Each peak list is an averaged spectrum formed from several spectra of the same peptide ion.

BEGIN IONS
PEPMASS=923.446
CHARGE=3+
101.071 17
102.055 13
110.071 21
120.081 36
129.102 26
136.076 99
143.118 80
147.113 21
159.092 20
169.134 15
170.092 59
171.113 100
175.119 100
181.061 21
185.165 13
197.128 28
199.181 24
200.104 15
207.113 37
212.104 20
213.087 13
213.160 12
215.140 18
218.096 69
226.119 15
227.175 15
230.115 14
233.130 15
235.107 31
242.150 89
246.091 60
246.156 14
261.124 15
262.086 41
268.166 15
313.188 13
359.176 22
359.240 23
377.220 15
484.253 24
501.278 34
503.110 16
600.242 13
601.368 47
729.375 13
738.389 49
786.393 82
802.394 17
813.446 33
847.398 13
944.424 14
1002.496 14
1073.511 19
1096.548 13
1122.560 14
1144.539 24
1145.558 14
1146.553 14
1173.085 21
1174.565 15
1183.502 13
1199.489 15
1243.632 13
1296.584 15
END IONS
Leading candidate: GLAY[Carbamidomethyl]APY[Carbamidomethyl]ADLVWCETSTPDLELAR
Confidence: 90%
PTMs: carbamidomethylation on Y4 and carbamidomethylation on Y7; Elemental formula: C124H186N30O40S; Theoretical neutral mass: 2767.3163 Da; Bond coverage: 7 of 23; Protein: Isocitrate lyase (aceA, P0A9G6); Taxon: Escherichia coli
Assigned peaks:
* 102.055 = imm E
* 136.076 = imm Y
* 143.118 = a2
* 159.092 = imm W
* 171.113 = b2
* 175.119 = y1
* 242.150 = b3
* 246.156 = y2
* 359.240 = y3
* 601.368 = y5
* 813.446 = y7

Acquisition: Organism(s): Escherichia coli. These are HCD spectra.